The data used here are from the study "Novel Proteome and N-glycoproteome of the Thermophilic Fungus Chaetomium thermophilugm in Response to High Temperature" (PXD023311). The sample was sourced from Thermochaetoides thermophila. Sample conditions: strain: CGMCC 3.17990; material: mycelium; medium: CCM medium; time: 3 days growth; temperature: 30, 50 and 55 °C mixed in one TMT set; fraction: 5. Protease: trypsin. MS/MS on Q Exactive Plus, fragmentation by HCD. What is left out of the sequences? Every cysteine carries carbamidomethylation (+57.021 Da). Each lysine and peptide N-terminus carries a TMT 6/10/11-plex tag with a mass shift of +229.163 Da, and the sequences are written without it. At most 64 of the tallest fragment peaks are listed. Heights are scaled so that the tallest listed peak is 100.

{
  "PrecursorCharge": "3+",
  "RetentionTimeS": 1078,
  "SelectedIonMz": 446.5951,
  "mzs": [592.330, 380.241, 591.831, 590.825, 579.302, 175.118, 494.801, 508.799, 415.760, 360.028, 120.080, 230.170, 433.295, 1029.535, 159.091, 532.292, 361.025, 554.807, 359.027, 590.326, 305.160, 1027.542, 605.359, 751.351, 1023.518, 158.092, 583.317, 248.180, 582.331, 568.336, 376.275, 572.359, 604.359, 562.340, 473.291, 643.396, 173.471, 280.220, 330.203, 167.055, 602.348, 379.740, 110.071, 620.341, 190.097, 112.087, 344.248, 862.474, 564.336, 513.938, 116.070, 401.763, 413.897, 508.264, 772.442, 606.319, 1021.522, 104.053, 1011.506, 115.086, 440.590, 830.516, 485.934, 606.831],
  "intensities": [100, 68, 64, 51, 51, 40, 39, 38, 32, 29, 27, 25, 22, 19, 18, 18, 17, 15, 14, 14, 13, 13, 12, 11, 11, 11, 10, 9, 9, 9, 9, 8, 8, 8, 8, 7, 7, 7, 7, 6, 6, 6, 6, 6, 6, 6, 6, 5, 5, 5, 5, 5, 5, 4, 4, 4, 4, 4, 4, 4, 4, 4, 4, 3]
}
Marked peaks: {"R-NH3 immonium": 112.087, "F immonium": 120.080, "y1-NH3": 158.092, "W immonium": 159.091, "y1": 175.118, "cleaved tag": 230.170, "y2-NH3": 305.160, "b3(2+)": 380.241, "b4(2+)": 415.760, "precursor-H2O(3+)": 440.590, "y3": 508.264, "b5(2+)": 508.799, "y4": 579.302, "b6(2+)": 582.331, "y6": 751.351, "b4": 830.516}
Possible identities:
* KGDAWFR 0.98
Mods: only the fixed ones
Theoretical neutral mass: 1336.7658 Da
Mass error: -1.7 ppm
Intensity explained: 36%
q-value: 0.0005
Observed mass: 1336.763 Da